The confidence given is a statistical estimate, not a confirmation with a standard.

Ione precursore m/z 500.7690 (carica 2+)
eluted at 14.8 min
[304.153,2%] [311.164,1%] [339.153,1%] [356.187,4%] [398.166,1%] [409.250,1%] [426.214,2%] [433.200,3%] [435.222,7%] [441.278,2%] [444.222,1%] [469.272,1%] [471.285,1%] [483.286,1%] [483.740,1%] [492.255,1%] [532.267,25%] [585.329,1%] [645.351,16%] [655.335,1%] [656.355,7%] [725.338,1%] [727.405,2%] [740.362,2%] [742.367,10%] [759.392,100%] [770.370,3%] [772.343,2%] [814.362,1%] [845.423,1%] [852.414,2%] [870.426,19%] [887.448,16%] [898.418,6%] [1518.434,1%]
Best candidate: LQNLVEER
Certainty: 99%
Modified residues: none; Chemical formula: C42H73N13O15; Monoisotopic mass: 999.5349 Da; Error: -11.4 ppm; Explained intensity: 82%; Bonds covered: 5 of 7; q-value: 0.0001; Organism: Periconia digitata; Order not shown by the fragments: E6-R8
Peak labels: 759.39 = y6, 532.27 = y4, 870.43 = y7-17, 645.35 = y5, 887.45 = y7, 742.37 = y6-17, 435.22 = y7-18^2, 356.19 = b3, 433.20 = y3, 441.28 = a4, 492.26 = parent-17^2, 469.27 = b4

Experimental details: Taxon: Periconia digitata. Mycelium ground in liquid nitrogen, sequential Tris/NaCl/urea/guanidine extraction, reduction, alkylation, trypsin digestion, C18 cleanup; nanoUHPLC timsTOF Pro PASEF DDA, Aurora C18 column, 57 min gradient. The sample: strain: Y3 (CNCM I-4278); material: mycelium. The digesting enzyme was trypsin. Instrument = timsTOF Pro.